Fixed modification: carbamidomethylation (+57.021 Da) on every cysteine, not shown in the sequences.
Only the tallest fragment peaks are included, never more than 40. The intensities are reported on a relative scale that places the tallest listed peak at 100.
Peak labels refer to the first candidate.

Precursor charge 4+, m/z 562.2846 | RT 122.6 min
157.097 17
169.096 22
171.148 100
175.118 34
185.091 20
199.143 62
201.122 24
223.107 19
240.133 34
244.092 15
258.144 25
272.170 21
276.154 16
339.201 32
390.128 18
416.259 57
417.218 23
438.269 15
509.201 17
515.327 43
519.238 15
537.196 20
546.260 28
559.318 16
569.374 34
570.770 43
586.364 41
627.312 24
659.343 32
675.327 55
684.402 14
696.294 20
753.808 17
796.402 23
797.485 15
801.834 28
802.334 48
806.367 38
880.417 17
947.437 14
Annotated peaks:
175.118: y1 +R
417.218: y4 +GGQ
546.260: y5 +E
659.343: y6 +I
796.402: y7 +H
570.770: y10^2 +SEQ
627.312: y11^2 +L
880.417: b7
339.201: b3-NH3
244.092: internal EGG
Suggested sequence: VKQDFFDLLSEQHIEGGQR
Posterior probability: 90%
Chemical formula: C99H152N28O32
Matched intensity: 23%
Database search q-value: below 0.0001
Source protein: Transcription elongation regulator 1 (TCERG1, A0A671VSI0)
Position in protein: 721-739
Residues whose order the peaks leave open: V1-D7, S10-Q12, G16-Q18

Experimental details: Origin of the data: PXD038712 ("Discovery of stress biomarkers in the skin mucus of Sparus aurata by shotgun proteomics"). The sample was obtained from Sparus aurata. The sample: material: skin mucus; treatment: hypoxia. Digested with trypsin. Acquired on Q Exactive.